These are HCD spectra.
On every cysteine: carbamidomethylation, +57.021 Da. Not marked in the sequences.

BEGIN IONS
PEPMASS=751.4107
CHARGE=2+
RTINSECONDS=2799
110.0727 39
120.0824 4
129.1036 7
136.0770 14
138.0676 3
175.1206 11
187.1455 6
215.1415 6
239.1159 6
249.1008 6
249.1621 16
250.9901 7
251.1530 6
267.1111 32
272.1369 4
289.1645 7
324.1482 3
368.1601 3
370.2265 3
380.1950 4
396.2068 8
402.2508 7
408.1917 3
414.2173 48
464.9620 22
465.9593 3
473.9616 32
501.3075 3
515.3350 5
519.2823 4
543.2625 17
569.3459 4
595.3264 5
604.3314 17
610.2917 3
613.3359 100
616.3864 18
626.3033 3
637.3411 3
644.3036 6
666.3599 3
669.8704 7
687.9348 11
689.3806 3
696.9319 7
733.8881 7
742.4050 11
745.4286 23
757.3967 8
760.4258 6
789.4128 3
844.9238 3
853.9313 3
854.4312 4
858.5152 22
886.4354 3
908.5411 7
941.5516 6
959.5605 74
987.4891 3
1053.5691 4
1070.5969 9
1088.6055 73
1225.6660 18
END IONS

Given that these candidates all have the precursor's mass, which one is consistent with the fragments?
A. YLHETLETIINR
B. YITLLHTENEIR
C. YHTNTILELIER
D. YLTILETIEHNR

The answer is A.

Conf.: high
Fragment assignments: 110.0727 -> imm(H), 136.0770 -> imm(Y), 175.1206 -> y1, 187.1455 -> internal TL-CO, 215.1415 -> internal TL, 239.1159 -> internal HE-CO, 249.1008 -> internal HE-H2O, 249.1621 -> a2, 251.1530 -> internal LH, 267.1111 -> internal HE, 272.1369 -> y2-NH3, 289.1645 -> y2, 368.1601 -> internal HET, 380.1950 -> internal LHE, 396.2068 -> b3-H2O, 402.2508 -> y3, 414.2173 -> b3, 515.3350 -> y4, 543.2625 -> b4, 604.3314 -> y10-H2O 2+, 613.3359 -> y10 2+, 616.3864 -> y5, 626.3033 -> b5-H2O, 644.3036 -> b5, 742.4050 -> prec-H2O 2+, 745.4286 -> y6, 757.3967 -> b6, 858.5152 -> y7, 886.4354 -> b7, 941.5516 -> y8-H2O, 959.5605 -> y8, 987.4891 -> b8, 1070.5969 -> y9-H2O, 1088.6055 -> y9, 1225.6660 -> y10